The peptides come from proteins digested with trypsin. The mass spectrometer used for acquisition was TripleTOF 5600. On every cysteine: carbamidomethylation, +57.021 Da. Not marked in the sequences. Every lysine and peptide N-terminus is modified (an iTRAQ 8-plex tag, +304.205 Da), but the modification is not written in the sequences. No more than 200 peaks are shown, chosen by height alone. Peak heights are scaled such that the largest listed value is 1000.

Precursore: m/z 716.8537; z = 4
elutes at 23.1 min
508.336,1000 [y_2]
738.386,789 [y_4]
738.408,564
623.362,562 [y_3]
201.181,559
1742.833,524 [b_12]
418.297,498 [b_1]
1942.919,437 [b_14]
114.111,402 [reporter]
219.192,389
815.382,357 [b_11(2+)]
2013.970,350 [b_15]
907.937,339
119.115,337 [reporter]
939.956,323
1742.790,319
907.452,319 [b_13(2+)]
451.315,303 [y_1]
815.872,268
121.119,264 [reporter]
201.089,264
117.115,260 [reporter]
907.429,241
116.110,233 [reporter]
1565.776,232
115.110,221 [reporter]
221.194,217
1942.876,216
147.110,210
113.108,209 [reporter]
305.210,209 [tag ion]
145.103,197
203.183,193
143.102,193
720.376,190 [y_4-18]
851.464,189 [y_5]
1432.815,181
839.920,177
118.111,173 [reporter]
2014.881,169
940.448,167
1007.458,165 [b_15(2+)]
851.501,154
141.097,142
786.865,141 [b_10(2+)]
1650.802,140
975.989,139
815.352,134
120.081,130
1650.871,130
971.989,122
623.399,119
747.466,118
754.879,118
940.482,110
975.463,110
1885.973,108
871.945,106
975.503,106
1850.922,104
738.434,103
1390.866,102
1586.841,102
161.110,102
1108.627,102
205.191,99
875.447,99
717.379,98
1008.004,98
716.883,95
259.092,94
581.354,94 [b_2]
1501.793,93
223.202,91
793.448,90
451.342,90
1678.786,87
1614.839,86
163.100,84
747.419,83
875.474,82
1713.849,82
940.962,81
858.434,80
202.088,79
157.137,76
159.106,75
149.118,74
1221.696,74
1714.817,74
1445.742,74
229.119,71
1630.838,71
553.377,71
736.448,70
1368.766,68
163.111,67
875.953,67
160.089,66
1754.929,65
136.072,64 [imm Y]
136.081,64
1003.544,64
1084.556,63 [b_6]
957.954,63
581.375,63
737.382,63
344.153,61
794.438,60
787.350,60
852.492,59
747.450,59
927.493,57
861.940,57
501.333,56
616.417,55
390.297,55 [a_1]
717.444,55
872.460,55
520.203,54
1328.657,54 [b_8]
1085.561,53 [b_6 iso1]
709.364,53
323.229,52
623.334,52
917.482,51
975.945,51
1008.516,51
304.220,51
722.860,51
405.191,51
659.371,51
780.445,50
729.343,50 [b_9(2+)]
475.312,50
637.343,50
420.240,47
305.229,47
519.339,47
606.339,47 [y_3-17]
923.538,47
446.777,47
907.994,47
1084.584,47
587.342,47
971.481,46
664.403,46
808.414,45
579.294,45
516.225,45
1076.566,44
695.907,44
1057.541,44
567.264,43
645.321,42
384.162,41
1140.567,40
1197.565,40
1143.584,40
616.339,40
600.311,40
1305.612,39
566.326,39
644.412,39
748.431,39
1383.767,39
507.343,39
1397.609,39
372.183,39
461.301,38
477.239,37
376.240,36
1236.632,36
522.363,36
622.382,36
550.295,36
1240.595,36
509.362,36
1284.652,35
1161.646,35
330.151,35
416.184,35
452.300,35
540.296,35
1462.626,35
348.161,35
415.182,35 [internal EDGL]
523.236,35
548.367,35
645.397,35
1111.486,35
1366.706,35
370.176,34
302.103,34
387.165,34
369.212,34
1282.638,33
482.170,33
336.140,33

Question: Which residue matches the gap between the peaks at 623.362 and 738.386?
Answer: Here the gap is 115.024, a match for aspartate (D) with its residue mass of 115.027.

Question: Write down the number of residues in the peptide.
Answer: 20 amino acid residues.

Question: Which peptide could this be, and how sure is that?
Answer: {"LYM[+15.9949]EARPM[+15.9949]EDGLAEAIDDGK": "firm, 99%"}

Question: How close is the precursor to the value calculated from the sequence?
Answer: The calculated m/z is 716.8621, so the error is -11.7 ppm.

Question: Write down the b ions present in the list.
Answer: b1, b2, b6, b8, b9, b10, b11, b12, b13, b14 and b15.

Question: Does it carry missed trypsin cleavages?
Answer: Missed cleavages: none.

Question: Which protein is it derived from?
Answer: Tr-type G domain-containing protein (Ahy_B08g091358, A0A444Y212), residues 716 to 735 (shared; other genes: 5).